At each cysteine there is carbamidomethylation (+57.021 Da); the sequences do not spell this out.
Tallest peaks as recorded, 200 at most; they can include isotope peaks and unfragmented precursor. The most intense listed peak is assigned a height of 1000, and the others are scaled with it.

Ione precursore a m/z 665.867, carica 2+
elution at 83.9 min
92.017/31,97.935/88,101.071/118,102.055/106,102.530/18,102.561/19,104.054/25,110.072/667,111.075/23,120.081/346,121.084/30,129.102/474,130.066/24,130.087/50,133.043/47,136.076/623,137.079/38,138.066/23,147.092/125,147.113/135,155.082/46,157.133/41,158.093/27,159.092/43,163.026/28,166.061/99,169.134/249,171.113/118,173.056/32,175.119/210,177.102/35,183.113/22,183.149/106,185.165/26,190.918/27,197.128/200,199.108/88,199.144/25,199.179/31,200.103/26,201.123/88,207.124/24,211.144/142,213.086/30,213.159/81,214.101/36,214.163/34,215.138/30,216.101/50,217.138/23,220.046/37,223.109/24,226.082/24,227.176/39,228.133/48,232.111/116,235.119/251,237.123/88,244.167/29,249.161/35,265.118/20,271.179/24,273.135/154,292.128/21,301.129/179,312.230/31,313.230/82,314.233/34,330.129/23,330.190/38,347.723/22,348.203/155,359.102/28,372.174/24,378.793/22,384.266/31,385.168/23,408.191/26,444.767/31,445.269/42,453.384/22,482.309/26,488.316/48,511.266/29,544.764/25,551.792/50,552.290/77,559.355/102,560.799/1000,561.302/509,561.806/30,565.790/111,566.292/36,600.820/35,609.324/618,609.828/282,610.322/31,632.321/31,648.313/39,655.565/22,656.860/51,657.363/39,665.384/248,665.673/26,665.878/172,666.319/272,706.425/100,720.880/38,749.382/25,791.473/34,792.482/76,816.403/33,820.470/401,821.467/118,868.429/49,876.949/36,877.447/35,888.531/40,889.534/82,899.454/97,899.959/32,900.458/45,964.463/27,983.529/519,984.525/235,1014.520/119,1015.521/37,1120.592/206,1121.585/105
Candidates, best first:
1) IPHYNFGTLLR	confident
Mods: none
Molecular formula: C63H95N17O15
Calculated monoisotopic mass: 1329.7194 Da
Intensity explained: 59%
Cleavages seen: 7 of 10
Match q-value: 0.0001
Source protein: Polysaccharide biosynthesis domain-containing protein (NEMVEDRAFT_v1g36078, A7RIJ4)
Species: Nematostella vectensis
Order taken from the database: G7-L10
Fragment assignments: y1 at 175.119; y5 at 559.355; y6 at 706.425; y7 at 820.470; y8 at 983.529; y9 at 1120.592; y9(2+) at 560.799; y10(2+) at 609.324; b2 at 211.144; b3 at 348.203; b4 at 511.266; y1-17 at 158.093; y2-17 at 271.179; y9-18(2+) at 551.792; y9-17(2+) at 552.290; b3-18 at 330.190; a2 at 183.149; precursor-18(2+) at 656.860; int(TL-18) at 197.128; int(LL-28) at 199.179; int(PH-28) at 207.124; int(TL) at 215.138; int(LL) at 227.176; int(PH) at 235.119; int(HY-28) at 273.135; int(HY) at 301.129; immonium H at 110.072; immonium F at 120.081; immonium Y at 136.076; immonium H isotope at 111.075; immonium F isotope at 121.084; immonium Y isotope at 137.079; y9(2+) isotope at 561.302; y9(2+) 2nd isotope at 561.806; y10(2+) isotope at 609.828; precursor-18(2+) isotope at 657.363; y7 isotope at 821.467; y8 isotope at 984.525

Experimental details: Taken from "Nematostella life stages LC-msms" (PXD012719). The sample under study is from Nematostella vectensis. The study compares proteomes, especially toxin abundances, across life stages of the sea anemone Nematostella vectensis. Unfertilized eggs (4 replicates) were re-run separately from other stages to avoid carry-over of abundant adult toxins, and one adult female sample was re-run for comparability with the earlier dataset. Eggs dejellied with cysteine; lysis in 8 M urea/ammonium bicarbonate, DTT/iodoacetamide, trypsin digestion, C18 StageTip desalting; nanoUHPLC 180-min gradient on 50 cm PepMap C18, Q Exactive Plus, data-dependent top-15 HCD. The proteins had been digested by trypsin. Ion dissociation was performed by HCD.